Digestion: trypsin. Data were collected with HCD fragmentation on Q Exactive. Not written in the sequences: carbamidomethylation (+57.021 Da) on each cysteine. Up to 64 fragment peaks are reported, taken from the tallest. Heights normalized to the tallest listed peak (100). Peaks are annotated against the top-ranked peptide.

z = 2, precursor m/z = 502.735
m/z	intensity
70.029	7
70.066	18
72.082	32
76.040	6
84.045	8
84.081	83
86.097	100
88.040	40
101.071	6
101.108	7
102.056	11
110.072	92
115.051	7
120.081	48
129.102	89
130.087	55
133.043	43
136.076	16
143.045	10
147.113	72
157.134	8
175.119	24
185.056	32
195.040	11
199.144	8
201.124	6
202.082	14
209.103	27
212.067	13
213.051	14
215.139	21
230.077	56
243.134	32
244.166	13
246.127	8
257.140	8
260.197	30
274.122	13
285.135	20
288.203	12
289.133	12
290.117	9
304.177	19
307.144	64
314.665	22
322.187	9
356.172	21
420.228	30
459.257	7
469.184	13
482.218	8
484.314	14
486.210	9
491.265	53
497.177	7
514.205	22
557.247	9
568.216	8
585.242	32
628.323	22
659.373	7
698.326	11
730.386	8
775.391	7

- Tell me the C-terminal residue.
  Lysine (K).

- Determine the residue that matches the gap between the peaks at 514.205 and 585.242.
  Subtraction gives 71.037, which matches the residue mass of alanine (A) (71.037).

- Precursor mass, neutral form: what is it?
  It comes to 1003.455 Da, via (m/z − 1.00728) × 2.

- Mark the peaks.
  - 147.113: y1 +K
- 307.144: y2 +C
- 420.228: y3 +L
- 491.265: y4 +A
- 628.323: y5 +H
- 314.665: y5 2+
- 775.391: y6 +F
- 230.077: b2 +DN
- 514.205: b4 +FH
- 585.242: b5 +A
- 698.326: b6 +L
- 129.102: y1-H2O
- 130.087: y1-NH3
- 289.133: y2-H2O
- 290.117: y2-NH3
- 212.067: b2-H2O
- 213.051: b2-NH3
- 497.177: b4-NH3
- 568.216: b5-NH3
- 88.040: a1
- 202.082: a2
- 486.210: a4
- 557.247: a5
- 209.103: int HA
- 246.127: int LC-CO
- 257.140: int FH-CO
- 274.122: int LC
- 285.135: int FH
- 322.187: int HAL
- 356.172: int FHA
- 482.218: int HALC
- 84.081: immonium K-NH3
- 86.097: immonium L/I
- 101.108: immonium K
- 110.072: immonium H
- 120.081: immonium F
- 133.043: immonium C(cam)

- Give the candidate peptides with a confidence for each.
  DNFHALCK
Conf.: very high, 99%